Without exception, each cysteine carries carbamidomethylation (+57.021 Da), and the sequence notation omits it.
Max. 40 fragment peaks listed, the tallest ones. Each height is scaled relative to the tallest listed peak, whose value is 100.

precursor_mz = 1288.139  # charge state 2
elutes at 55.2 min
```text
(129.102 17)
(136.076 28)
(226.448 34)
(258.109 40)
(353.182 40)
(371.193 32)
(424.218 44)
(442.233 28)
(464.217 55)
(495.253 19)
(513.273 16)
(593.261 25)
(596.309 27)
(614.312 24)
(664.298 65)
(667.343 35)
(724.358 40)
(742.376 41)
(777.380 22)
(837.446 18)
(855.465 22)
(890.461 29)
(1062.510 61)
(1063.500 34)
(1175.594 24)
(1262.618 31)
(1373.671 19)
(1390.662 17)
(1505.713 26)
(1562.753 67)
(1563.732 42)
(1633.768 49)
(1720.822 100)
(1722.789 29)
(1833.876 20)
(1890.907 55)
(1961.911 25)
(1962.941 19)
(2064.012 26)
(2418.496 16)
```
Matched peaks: y4+ (464.217), y5+ (593.261), y6+ (664.298), y7+ (777.380), y8+ (890.461), y10+ (1062.510), y11+ (1175.594), y12+ (1262.618), y13+ (1390.662), y14+ (1505.713), y15+ (1562.753), y16+ (1633.768), y17+ (1720.822), y18+ (1833.876), y19+ (1890.907), y20+ (1961.911), b2+ (258.109), b3+ (371.193), b4+ (442.233), b5+ (513.273), b6+ (614.312), b8+ (742.376), b9+ (855.465), y1-H2O+ (129.102), y13-NH3+ (1373.671), b3-H2O+ (353.182), b4-H2O+ (424.218), b5-H2O+ (495.253), b6-H2O+ (596.309), b7-H2O+ (667.343), b8-H2O+ (724.358), b9-H2O+ (837.446)
Peptide candidates:
- EQIAATAGISAGDQSIGDLIAEAMDK - probable, 90%
Modifications: none
Chemical formula: C107H179N29O42S
Calculated mass: 2574.2483 Da
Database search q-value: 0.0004
Neutral mass: 2574.263 Da
Order not shown by the fragments: E1-Q2, G17-D18, A23-K26

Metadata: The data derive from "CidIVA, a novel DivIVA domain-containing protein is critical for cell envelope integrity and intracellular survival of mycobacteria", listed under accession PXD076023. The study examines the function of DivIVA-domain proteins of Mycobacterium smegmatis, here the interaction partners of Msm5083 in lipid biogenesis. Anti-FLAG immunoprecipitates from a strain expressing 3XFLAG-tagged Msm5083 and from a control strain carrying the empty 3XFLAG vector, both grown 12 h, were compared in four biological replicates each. Sample details: organism: Mycobacterium smegmatis; material: cell lysate immunoprecipitate; treatment: anti-FLAG pull-down; time: 12 h growth. The digest was prepared with trypsin. MS instrument: orbitrap | fragmentation: HCD.